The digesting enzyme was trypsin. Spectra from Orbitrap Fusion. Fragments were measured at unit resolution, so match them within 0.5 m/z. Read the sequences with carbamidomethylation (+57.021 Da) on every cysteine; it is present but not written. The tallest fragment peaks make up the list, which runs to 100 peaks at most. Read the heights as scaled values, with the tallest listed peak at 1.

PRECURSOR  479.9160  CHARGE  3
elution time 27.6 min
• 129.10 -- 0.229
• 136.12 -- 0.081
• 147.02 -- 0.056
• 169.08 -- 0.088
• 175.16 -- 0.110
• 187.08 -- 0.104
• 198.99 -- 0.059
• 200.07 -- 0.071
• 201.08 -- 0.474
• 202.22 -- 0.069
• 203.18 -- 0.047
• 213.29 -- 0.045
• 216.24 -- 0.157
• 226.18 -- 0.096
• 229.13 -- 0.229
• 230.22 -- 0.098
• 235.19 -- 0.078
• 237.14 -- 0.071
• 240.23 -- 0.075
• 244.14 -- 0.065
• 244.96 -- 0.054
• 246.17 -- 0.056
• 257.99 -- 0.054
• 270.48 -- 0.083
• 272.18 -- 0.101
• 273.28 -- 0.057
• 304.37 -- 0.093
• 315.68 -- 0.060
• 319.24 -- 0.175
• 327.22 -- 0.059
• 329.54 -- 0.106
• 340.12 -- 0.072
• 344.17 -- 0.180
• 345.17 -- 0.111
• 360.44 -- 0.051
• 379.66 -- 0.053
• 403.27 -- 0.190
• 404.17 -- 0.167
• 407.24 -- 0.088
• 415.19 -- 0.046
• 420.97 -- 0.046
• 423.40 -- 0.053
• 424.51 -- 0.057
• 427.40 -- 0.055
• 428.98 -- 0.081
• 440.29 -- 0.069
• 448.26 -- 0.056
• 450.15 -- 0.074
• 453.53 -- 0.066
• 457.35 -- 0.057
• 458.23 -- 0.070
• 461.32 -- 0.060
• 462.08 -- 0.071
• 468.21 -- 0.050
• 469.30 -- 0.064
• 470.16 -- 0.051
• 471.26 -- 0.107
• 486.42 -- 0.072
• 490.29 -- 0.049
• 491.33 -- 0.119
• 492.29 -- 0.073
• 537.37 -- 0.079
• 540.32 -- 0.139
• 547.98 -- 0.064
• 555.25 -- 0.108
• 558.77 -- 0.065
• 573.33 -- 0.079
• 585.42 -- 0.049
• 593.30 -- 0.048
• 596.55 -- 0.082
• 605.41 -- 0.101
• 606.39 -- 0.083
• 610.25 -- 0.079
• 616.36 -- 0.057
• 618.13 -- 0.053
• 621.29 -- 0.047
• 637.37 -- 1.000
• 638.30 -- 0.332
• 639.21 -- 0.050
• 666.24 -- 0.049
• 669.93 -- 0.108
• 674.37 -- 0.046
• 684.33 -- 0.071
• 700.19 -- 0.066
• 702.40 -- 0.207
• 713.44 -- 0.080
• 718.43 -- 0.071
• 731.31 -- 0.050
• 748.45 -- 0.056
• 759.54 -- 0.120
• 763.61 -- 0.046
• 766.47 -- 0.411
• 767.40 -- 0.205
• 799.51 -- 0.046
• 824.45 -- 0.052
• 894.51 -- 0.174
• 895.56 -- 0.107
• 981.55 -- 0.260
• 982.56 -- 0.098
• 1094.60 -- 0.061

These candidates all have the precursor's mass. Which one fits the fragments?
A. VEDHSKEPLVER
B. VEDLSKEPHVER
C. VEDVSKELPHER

B

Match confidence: firm, 99%
Annotated peaks: 175.16 -> y(1); 201.08 -> a(2); 229.13 -> b(2); 319.24 -> y(5)^2; 344.17 -> b(3); 403.27 -> y(3); 457.35 -> b(4); 491.33 -> y(8)^2; 540.32 -> y(4); 547.98 -> y(9)^2; 596.55 -> y(10)-H2O^2; 605.41 -> y(10)^2; 637.37 -> y(5); 638.30 -> y(5) iso1; 669.93 -> y(11)^2; 766.47 -> y(6); 767.40 -> y(6) iso1; 894.51 -> y(7); 895.56 -> y(7) iso1; 981.55 -> y(8); 982.56 -> y(8) iso1; 1094.60 -> y(9)